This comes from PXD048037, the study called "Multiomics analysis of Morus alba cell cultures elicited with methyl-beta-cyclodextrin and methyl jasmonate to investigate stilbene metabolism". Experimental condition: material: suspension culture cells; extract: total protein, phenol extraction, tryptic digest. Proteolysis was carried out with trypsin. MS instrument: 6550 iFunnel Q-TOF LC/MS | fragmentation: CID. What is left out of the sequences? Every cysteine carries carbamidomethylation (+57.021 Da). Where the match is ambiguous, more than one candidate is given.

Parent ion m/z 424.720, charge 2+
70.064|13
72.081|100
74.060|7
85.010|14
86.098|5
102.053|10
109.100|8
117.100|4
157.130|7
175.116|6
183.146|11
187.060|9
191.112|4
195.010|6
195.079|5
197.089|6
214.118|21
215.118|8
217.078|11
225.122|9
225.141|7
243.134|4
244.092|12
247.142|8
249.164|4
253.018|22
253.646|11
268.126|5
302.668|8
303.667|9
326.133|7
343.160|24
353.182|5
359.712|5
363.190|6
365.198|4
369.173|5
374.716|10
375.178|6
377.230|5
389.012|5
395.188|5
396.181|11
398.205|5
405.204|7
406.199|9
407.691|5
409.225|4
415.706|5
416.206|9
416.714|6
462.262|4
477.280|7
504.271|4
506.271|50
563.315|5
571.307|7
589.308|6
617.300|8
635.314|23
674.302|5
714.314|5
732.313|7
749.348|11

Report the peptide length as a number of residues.
Number of residues: 7.

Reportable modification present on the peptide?
No, there is none to report.

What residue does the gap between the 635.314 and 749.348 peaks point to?
A residue mass of 114.043, that of asparagine (N), matches the observed gap of 114.034.

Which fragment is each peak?
175.116 -> y1, 409.225 -> y3, 506.271 -> y4, 635.314 -> y5, 749.348 -> y6, 375.178 -> y6++, 214.118 -> b2, 343.160 -> b3, 674.302 -> b6, 617.300 -> y5-H2O, 197.089 -> b2-NH3, 326.133 -> b3-NH3, 415.706 -> p-H2O++, 416.206 -> p-NH3++, 244.092 -> internal NE, 70.064 -> P immonium, 72.081 -> V immonium, 102.053 -> E immonium

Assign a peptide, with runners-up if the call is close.
- VNEPSFR [0.90]